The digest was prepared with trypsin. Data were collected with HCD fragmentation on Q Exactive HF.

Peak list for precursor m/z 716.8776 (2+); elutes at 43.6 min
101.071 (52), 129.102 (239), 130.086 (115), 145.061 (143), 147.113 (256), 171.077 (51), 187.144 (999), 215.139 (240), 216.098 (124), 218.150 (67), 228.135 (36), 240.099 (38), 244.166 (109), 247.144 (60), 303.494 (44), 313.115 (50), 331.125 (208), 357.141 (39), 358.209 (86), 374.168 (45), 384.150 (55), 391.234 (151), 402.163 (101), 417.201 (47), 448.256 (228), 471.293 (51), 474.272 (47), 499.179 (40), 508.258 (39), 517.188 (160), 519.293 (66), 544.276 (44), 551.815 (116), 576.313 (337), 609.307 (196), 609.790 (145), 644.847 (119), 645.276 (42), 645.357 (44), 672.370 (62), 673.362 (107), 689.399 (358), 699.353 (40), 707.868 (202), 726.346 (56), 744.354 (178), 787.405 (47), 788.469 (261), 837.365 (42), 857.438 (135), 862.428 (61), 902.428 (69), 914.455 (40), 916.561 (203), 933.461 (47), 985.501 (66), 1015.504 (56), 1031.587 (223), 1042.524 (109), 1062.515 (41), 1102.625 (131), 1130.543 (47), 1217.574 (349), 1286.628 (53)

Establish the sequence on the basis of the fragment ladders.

At charge 2+, a precursor m/z of 716.8776 gives a neutral mass of 1431.741 Da.

y ladder from the C-terminus, baseline water + proton = 19.018:
y1 147.113: +128.095 = K
y3 391.234: +244.121 = perhaps F + P, or L/I + M (order unknown)
y4 448.256: +57.022 = G
y5 519.293: +71.037 = A
y6 576.313: +57.020 = G
y7 689.399: +113.086 = L/I
y8 788.469: +99.070 = V
y9 916.561: +128.092 = K
y10 1031.587: +115.026 = D
y11 1102.625: +71.038 = A
Remaining mass between the last y ion and MH+: 330.12 = an unread stretch

b ladder, starting at 1.007 for a proton, read from the N-terminus:
b2 145.061: +144.054 = perhaps G + S (order unknown)
b3 216.098: +71.037 = A
b4 331.125: +115.027 = D
b5 402.163: +71.038 = A
b6 517.188: +115.025 = D
b7 645.276: +128.088 = K
b8 744.354: +99.078 = V
b9 857.438: +113.084 = L/I
b10 914.455: +57.017 = G
b11 985.501: +71.046 = A
b12 1042.524: +57.023 = G
b14 1286.628: +244.104 = perhaps F + P, or M(+15.99) + P (order unknown)
MH+ minus water minus the last b ion: 128.11 = K

What the steps support is [gap 144.054]ADADKVLGAG[gap 244.104]K; they leave the rest open. I and L are not distinguished.

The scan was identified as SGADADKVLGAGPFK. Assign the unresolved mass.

SG accounts for the 144.054 gap (calc. 144.053).
PF accounts for the 244.104 gap (calc. 244.121).
Whole peptide: calculated 1431.736 Da, measured 1431.741.

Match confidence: 0.99
Interpreted peaks: 129.102 y1-H2O; 130.086 y1-NH3; 145.061 b2; 147.113 y1; 216.098 b3; 313.115 b4-H2O; 331.125 b4; 374.168 a5; 384.150 b5-H2O; 391.234 y3; 402.163 b5; 448.256 y4; 499.179 b6-H2O; 517.188 b6; 519.293 y5; 551.815 y11++; 576.313 y6; 644.847 y13++; 645.276 b7; 672.370 y7-NH3; 673.362 y14++; 689.399 y7; 707.868 p-H2O++; 726.346 b8-H2O; 744.354 b8; 788.469 y8; 857.438 b9; 914.455 b10; 916.561 y9; 985.501 b11; 1031.587 y10; 1042.524 b12; 1102.625 y11; 1286.628 b14